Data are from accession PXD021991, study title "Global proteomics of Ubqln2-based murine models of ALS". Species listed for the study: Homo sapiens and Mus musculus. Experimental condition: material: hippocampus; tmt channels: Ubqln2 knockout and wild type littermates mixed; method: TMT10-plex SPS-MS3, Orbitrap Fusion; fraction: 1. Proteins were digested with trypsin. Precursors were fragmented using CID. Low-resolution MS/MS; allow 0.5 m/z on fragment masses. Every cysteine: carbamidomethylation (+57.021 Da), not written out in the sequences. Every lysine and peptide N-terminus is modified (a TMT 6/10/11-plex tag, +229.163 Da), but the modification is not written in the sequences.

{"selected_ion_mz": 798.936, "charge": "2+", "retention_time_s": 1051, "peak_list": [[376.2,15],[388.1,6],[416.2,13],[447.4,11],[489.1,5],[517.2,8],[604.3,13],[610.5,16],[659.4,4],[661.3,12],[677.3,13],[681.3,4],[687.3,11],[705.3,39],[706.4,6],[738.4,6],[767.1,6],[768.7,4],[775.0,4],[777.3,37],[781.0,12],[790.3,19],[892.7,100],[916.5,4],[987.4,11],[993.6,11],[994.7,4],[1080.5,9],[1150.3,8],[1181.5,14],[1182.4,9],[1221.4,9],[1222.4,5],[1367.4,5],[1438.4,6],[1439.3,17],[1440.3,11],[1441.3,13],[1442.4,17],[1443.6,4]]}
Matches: {"GETSTPGGAYAK": 0.99}
PTMs: only the fixed ones | Calculated mass: 1595.8561 Da | Explained intensity: 67% | Bonds covered: 9 of 11 | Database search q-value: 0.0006 | From protein: G-protein coupled receptor-associated sorting protein 1 (Gprasp1, Q5U4C1) | Position in protein: 64-75 | Order not fixed by the main ion series: G1-E2, P6-G7
Matched peaks: 376.2: y1; 388.1: a2; 416.2: b2; 447.4: y2; 489.1: a3; 517.2: b3; 604.3: b4; 610.5: y3; 677.3: a5; 681.3: y4; 687.3: b5-H2O; 705.3: b5; 706.4: b5 M+1; 738.4: y5; 892.7: y7; 916.5: b8; 987.4: b9; 993.6: y8; 994.7: y8 M+1; 1080.5: y9; 1150.3: b10; 1181.5: y10; 1182.4: y10 M+1; 1221.4: b11; 1222.4: b11 M+1